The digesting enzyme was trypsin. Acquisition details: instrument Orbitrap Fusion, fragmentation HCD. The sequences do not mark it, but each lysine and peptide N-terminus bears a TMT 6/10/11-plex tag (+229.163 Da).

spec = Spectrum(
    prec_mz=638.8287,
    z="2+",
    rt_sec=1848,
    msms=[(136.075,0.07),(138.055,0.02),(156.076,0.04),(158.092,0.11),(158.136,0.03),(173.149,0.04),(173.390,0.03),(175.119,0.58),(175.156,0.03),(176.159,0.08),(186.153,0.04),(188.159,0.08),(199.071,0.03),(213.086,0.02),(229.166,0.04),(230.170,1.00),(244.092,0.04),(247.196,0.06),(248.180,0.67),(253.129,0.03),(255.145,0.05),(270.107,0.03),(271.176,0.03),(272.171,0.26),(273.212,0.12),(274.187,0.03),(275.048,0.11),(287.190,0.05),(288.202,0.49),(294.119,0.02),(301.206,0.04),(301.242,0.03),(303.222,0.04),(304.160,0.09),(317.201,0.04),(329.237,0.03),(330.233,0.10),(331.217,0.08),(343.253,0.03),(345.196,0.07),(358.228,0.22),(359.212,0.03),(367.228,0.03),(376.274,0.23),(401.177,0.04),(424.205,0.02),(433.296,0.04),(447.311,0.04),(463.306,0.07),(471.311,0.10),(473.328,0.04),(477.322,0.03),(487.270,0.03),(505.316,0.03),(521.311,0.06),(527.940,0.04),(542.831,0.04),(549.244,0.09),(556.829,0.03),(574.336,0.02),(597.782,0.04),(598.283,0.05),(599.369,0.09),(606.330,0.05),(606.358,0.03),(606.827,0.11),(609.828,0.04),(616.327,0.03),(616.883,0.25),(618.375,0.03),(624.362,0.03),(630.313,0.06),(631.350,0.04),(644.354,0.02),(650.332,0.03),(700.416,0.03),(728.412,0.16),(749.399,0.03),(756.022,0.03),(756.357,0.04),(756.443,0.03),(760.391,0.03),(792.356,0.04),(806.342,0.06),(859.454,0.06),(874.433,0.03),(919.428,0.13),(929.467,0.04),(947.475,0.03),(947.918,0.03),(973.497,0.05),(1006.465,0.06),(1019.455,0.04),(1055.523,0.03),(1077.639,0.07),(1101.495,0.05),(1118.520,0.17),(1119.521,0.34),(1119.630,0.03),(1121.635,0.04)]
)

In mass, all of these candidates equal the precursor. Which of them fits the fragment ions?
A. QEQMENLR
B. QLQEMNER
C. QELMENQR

QLQEMNER, option B. b and y ion matches: 5 for A, 11 for B and 4 for C.

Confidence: high
Peak identities: 158.092 = y1-NH3; 175.119 = y1; 230.170 = tag ion; 304.160 = y2; 330.233 = a1; 358.228 = b1; 401.177 = y3-NH3; 471.311 = b2; 549.244 = y4; 599.369 = b3; 630.313 = precursor-NH3^2; 700.416 = a4; 728.412 = b4; 806.342 = y6; 859.454 = b5; 919.428 = y7; 973.497 = b6